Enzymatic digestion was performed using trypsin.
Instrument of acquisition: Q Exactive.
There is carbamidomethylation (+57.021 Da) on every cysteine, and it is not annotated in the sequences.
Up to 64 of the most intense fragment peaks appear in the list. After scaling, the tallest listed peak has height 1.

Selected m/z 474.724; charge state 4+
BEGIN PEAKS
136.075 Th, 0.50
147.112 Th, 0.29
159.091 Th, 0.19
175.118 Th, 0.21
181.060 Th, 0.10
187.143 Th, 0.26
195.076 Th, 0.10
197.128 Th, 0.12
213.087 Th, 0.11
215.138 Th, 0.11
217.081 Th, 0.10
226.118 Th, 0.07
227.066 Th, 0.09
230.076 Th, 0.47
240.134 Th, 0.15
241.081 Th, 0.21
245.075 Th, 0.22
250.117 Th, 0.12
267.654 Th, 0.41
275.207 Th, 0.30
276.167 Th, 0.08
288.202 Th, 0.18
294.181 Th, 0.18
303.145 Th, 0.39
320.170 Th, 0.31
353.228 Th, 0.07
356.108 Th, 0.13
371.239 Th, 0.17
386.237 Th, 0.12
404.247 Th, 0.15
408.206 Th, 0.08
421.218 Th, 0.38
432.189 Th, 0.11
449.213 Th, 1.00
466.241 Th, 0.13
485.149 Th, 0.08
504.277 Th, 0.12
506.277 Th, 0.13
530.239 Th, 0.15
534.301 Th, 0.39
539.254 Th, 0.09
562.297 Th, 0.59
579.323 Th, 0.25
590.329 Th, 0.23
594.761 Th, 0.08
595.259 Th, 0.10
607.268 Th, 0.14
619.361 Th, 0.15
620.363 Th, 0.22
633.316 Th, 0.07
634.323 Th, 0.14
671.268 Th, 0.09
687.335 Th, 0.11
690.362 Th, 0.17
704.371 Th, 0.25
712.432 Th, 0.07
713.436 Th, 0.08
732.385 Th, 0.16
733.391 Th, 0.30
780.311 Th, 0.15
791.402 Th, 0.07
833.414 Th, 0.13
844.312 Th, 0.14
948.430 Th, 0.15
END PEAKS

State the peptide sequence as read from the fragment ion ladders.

Precursor m/z 474.724 at 4+ works out to 1894.867 Da neutral mass.

y ions: C-terminus first, starting mass water plus a proton (19.018):
y1 147.112: +128.094 = K
y2 275.207: +128.095 = K
y3 404.247: +129.040 = E
y4 590.329: +186.082 = W
y5 704.371: +114.042 = N
y6 833.414: +129.043 = E
The whole peptide (MH+) lies 1062.46 above the last y ion, matching a stretch of undetermined residues

b fragments, read from the N-terminus, starting with one proton (1.007):
b2 320.170: +319.163 = a gap that may be R + Y (this step gives no order)
b3 449.213: +129.043 = E
b4 562.297: +113.084 = L/I
b5 690.362: +128.065 = Q
b7 948.430: +258.068 = a gap consistent with E + E

The complement of y 833.414 lies 115.04 from b 948.430: D

Sequence with mass gaps: (319.163 Da)ELQ(258.068 Da)DENWEKK. L = Leu or Ile.

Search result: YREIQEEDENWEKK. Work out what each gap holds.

319.163 Da is YR, whose residues add up to 319.164.
258.068 Da is EE, whose residues add up to 258.085.
Calculated mass 1894.870 Da; observed 1894.867 Da.

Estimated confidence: 99%
Fragment annotation: 147.112 is y1, 275.207 is y2, 404.247 is y3, 590.329 is y4, 704.371 is y5, 833.414 is y6, 320.170 is b2, 449.213 is b3, 562.297 is b4, 690.362 is b5, 948.430 is b7, 386.237 is y3-H2O, 408.206 is y6-H2O++, 530.239 is y8-H2O++, 594.761 is y9-H2O++, 595.259 is y9-NH3++, 303.145 is b2-NH3, 432.189 is b3-NH3, 421.218 is a3, 534.301 is a4, 217.081 is internal-ED-CO, 227.066 is internal-ED-H2O, 245.075 is internal-ED, 136.075 is immonium Y, 159.091 is immonium W